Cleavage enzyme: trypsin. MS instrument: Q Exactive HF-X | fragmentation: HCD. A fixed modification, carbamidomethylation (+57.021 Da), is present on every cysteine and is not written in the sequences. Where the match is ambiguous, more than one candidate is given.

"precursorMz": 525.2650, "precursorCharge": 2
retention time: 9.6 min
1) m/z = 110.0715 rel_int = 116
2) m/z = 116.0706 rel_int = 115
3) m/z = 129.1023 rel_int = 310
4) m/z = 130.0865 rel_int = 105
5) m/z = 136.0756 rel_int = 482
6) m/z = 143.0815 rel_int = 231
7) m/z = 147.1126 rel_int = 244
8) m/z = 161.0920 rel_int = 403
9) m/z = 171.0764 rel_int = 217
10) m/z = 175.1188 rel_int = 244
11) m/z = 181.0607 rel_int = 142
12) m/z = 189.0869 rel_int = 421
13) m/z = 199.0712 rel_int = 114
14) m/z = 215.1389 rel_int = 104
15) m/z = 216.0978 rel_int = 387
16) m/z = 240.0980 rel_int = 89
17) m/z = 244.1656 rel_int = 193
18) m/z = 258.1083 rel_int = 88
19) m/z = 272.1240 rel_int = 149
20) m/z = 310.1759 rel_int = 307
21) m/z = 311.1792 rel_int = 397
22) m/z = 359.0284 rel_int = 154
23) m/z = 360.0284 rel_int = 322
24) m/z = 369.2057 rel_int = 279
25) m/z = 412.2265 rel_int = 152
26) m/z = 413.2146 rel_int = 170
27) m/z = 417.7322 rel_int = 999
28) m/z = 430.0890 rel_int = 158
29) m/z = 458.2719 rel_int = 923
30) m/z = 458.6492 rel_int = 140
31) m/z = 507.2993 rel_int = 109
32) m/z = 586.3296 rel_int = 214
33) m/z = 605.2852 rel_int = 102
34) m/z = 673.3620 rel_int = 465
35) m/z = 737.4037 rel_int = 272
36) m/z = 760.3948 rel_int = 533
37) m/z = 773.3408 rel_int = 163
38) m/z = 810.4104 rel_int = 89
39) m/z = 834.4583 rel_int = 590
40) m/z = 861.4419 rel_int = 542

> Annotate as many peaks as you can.
161.0920: a2
171.0764: b2-H2O
175.1188: y1
189.0869: b2
272.1240: b3-H2O
458.2719: y4
586.3296: y5
673.3620: y6
760.3948: y7
861.4419: y8

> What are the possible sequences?
TSTSSQPSVR
Chance of being right: 0.99

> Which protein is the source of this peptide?
precorrin-2 dehydrogenase (A0A0F7SP36), residues 201 to 210.

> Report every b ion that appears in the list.
b2.